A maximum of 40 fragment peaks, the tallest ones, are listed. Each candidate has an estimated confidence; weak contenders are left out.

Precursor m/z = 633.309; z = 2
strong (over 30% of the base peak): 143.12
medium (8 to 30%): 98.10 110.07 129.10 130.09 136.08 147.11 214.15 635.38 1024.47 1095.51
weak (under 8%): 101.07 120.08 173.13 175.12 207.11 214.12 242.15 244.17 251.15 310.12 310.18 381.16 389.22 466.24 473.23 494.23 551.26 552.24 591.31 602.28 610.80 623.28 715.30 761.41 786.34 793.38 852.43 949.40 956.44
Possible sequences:
#1 [Carbamidomethyl]-LAGDHIEYYK (confidence 90%)
Share of listed intensity explained: 75%; Backbone bonds with an ion: 8 of 9; Protein match: Mitochondrial inner membrane protein OXA1L (OXA1L, Q15070); Residues: 188-197; Organism: Homo sapiens
Ions assigned:
  110.07 imm H
  129.10 y1-H2O
  130.09 y1-NH3
  136.08 imm Y
  143.12 a1
  147.11 y1
  214.15 a2
  242.15 b2
  251.15 int HI
  310.12 int GDH
  310.18 y2
  473.23 y3
  551.26 b5
  602.28 y4
  793.38 b7
  852.43 y6
  1024.47 y8
  1095.51 y9

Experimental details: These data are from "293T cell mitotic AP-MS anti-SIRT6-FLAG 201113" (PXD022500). Taxonomy: Homo sapiens. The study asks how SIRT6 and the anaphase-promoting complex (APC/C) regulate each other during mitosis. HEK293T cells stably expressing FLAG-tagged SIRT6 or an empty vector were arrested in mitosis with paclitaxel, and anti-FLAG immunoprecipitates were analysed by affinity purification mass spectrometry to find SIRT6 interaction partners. Recorded for this sample: strain: HEK293T; material: cells; treatment: paclitaxel (mitotic arrest); time: mitosis; medium: DMEM with 10% fetal bovine serum; extract: anti-FLAG immunoprecipitation, in-gel digest. The sample was digested using trypsin. Setup: Q Exactive HF, HCD.